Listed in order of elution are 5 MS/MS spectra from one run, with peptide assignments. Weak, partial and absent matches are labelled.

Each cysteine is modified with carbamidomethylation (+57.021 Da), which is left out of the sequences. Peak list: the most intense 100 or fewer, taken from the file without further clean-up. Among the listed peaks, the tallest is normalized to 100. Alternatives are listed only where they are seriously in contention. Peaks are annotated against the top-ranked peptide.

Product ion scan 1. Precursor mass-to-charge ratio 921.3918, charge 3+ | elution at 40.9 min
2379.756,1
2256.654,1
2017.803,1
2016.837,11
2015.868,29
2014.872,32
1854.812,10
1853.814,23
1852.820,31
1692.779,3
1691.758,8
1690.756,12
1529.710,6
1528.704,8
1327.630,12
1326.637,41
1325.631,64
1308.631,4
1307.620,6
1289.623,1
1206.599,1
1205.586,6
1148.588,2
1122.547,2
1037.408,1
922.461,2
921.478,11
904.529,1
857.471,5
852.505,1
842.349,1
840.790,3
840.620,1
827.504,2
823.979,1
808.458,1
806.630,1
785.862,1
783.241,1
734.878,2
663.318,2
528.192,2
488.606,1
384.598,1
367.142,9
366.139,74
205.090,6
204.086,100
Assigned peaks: no ion series assigned
Leading candidate: no confident match

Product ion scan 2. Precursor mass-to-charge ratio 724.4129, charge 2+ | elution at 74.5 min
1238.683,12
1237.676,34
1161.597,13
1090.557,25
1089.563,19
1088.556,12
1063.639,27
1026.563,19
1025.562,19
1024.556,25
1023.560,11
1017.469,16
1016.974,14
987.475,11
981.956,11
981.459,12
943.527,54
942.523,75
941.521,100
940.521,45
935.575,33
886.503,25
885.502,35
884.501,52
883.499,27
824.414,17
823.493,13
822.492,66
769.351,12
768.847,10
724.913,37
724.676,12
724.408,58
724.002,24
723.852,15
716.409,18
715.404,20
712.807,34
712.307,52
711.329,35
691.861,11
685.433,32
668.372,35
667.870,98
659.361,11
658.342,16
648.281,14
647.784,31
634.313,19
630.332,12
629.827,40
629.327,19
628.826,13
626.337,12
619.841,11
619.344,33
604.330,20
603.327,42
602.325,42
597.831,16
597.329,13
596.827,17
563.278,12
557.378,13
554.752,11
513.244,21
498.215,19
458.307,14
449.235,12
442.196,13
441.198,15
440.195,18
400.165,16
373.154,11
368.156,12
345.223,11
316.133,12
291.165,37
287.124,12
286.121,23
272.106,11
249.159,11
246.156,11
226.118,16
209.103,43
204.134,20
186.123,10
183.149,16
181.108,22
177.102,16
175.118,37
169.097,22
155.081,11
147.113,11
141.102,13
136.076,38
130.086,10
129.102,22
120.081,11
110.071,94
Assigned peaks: no ion series assigned
Leading candidate: no peptide assigned

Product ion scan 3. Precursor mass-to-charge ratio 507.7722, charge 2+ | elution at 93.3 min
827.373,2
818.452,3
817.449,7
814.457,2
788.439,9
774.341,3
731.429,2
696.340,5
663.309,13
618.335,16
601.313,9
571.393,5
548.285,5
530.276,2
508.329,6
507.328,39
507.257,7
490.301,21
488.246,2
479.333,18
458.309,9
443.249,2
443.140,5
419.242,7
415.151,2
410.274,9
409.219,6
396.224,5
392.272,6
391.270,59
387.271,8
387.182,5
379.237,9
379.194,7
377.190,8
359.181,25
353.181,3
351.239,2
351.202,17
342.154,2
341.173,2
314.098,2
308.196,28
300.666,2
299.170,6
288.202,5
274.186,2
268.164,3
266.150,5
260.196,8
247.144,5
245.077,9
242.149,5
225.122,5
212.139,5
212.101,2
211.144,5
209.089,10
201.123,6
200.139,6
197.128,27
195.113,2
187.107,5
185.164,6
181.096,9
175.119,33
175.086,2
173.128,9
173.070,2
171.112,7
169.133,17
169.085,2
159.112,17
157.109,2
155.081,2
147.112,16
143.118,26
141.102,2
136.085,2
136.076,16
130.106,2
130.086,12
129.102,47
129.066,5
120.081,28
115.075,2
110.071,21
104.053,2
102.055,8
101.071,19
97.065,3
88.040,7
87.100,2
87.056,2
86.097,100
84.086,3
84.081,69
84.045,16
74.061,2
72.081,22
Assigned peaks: no ion series assigned
Leading candidate: unassigned

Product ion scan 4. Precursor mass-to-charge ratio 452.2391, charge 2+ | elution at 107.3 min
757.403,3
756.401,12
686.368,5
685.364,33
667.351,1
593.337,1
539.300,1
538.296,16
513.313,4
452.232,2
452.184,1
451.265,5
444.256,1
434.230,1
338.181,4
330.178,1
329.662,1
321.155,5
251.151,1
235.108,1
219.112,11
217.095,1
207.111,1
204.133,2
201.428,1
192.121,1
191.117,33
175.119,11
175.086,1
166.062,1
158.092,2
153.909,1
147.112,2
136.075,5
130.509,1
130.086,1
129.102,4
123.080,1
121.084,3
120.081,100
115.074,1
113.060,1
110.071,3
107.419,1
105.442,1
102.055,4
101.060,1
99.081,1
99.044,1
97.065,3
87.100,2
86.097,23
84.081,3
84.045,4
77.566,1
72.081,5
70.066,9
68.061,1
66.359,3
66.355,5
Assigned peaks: no ion series assigned
Leading candidate: no peptide assigned

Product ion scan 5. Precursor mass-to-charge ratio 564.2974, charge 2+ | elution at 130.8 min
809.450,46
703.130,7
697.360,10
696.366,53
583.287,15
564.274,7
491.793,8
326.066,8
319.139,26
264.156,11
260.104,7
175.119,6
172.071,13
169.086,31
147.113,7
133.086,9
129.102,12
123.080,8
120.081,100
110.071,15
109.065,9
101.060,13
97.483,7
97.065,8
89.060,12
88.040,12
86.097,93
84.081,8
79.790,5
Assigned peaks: no ion series assigned
Leading candidate: none found

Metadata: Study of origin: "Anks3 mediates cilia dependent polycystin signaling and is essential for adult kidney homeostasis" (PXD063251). The sample under study is from Mus musculus. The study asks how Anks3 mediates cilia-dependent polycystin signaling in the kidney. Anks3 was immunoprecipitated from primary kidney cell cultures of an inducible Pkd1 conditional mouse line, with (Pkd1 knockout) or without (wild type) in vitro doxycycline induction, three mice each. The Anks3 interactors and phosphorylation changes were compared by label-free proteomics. The sample: strain: Pkd1 flox/flox; Pax8rtTA; TetOCre; material: primary kidney cell culture; extract: anti-Anks3 immunoprecipitate, 75 kDa gel band. Enzyme used for proteolysis: trypsin. The measurements were made on Q Exactive Plus.